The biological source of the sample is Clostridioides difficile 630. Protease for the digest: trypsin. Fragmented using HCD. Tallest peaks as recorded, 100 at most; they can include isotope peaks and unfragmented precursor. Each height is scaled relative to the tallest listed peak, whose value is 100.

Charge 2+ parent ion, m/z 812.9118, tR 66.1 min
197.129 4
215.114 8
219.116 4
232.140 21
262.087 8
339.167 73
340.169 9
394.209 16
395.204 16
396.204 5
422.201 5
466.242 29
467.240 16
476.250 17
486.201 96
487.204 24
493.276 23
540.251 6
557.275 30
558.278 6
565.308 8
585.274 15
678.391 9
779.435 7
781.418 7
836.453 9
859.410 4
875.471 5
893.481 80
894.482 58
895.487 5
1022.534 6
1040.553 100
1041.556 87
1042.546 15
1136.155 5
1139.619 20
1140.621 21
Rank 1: (-17.03)-QINM(+15.99)VFGGTLVAYGR 0.99
Modified residues: cyclisation to pyroglutamate on the N-terminus and oxidation on M4
Cleavages seen: 11 of 14
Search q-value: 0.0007
From protein: P-type Ca(2+) transporter (CD630_16370, Q186J2)
Location: 208-222
Taxon: Clostridioides difficile
Fragment matches: 1040.553 is y10, 486.201 is b4, 1041.556 is y10 13C, 893.481 is y9, 339.167 is b3, 894.482 is y9 13C, 557.275 is a5, 466.242 is y4, 487.204 is b4 13C, 232.140 is y2, 1140.621 is y11 13C, 1139.619 is y11, 395.204 is y3, 585.274 is b5, 836.453 is y8, 340.169 is b3 13C, 678.391 is y6, 215.114 is y2-NH3, 262.087 is NM(+15.99) internal, 565.308 is y5, 779.435 is y7, 558.278 is a5 13C, 1022.534 is y10-H2O, 895.487 is y9 13C2, 422.201 is b4-CH4SO, 396.204 is y3 13C, 875.471 is y9-H2O, 197.129 is a2